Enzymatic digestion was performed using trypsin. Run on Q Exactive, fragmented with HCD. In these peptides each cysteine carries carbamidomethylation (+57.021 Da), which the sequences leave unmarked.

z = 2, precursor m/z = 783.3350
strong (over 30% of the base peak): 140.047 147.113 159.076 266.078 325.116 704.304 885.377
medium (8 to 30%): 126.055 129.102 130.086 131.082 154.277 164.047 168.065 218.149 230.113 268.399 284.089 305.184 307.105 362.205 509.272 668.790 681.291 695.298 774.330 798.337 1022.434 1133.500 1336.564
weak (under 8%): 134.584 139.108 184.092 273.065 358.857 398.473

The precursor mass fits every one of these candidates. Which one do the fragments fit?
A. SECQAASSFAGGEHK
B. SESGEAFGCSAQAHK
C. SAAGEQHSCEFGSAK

C, SAAGEQHSCEFGSAK. A count of matched b and y ions gives 1 for A, 1 for B and 14 for C.

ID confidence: 99%
Labelled peaks: y(1)-H2O = 129.10, y(1)-NH3 = 130.09, a(2) = 131.08, y(1) = 147.11, b(2) = 159.08, y(2) = 218.15, b(3) = 230.11, y(3) = 305.18, y(4) = 362.21, y(5) = 509.27, y(12)++ = 668.79, b(7) = 681.29, y(13)-H2O++ = 695.30, y(13)++ = 704.30, precursor-H2O++ = 774.33, y(7) = 798.34, y(8) = 885.38, y(9) = 1022.43, y(12) = 1336.56